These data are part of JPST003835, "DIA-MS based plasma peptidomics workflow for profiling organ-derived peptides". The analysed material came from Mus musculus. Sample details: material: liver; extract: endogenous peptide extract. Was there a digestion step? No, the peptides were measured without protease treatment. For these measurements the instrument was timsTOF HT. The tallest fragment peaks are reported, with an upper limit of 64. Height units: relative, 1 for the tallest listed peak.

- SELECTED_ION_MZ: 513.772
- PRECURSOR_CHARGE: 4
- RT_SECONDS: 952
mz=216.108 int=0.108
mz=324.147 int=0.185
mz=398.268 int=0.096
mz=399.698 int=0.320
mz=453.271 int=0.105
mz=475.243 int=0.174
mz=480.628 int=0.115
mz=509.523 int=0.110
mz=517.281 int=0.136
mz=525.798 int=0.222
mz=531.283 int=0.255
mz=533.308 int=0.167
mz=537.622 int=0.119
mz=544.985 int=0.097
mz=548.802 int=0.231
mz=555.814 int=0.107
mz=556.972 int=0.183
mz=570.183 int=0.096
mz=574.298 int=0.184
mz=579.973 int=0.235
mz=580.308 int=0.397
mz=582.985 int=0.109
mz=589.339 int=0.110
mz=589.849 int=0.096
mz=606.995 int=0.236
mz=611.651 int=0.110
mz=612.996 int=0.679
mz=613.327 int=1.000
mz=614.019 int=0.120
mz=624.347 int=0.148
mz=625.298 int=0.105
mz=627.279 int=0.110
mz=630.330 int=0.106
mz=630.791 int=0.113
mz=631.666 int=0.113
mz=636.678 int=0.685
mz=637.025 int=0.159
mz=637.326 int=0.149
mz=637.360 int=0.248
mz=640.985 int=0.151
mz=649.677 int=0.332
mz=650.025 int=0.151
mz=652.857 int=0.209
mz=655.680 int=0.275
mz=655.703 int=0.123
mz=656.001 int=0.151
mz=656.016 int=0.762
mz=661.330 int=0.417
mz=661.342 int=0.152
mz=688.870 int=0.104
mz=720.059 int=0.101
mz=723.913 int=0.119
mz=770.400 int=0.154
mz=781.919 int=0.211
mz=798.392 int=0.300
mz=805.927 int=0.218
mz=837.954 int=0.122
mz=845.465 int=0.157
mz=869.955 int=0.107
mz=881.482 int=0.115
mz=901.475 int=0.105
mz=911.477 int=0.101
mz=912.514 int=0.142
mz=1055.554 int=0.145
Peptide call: SGAVQLREDGKIHWAKEQ (99%)
Chemical formula: C89H142N28O28; Source protein: Trifunctional purine biosynthetic protein adenosine-3 (Gart, Q64737); Location: 993-1010; Precursor neutral mass: 2051.059 Da
Annotation: 399.698: y6 2+ | 475.243: y4 | 509.523: parent-NH3 4+ | 548.802: y9 2+ | 579.973: y14 3+ | 580.308: y14 3+ 13C | 612.996: y15 3+ | 613.327: y15 3+ 13C | 636.678: y16 3+ | 655.680: y17 3+ | 661.330: y5 | 798.392: y6 | 911.477: y7